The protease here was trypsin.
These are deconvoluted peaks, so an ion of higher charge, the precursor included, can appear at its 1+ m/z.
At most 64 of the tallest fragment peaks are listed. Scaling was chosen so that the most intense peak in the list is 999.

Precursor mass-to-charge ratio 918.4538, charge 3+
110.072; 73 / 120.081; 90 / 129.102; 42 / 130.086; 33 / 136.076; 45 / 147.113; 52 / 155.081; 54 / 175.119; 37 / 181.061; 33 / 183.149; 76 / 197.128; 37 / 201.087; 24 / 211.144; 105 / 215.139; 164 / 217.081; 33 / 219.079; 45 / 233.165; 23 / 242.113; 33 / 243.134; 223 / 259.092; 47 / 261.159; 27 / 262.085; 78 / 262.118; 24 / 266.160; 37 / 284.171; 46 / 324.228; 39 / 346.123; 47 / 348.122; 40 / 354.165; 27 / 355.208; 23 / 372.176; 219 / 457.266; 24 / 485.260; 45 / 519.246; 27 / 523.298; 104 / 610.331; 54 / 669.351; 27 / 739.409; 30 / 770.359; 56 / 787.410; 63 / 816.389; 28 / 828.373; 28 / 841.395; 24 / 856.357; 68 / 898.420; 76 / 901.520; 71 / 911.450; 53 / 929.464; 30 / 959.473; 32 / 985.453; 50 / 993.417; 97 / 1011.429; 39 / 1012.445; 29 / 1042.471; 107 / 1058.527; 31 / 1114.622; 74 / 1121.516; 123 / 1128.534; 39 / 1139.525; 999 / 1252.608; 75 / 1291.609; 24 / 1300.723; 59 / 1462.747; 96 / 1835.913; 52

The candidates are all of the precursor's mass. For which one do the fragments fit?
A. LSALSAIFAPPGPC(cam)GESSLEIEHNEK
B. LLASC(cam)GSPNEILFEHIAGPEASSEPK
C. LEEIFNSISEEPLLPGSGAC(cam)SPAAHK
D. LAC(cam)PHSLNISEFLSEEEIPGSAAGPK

C
Series b and y, matched ions: 2 for A, 1 for B, 17 for C and 1 for D.

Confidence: 0.99
Annotation:
mz,ion
147.113,y1
284.171,y2
355.208,y3
523.298,y5
610.331,y6
770.359,y7
841.395,y8
898.420,y9
985.453,y10
1042.471,y11
1139.525,y12
1252.608,y13
1462.747,y15
243.134,b2
372.176,b3
485.260,b4
1291.609,b11
129.102,y1-H2O
130.086,y1-NH3
266.160,y2-H2O
1121.516,y12-H2O
354.165,b3-H2O
929.464,b8-NH3
215.139,a2
457.266,a4
155.081,int PG
183.149,int PL-CO
211.144,int PL
217.081,int SE
233.165,int IF-CO
242.113,int PGS
259.092,int EE
261.159,int IF
262.118,int FN
324.228,int PLL
346.123,int SEE
519.246,int EEIF
110.072,immonium H
120.081,immonium F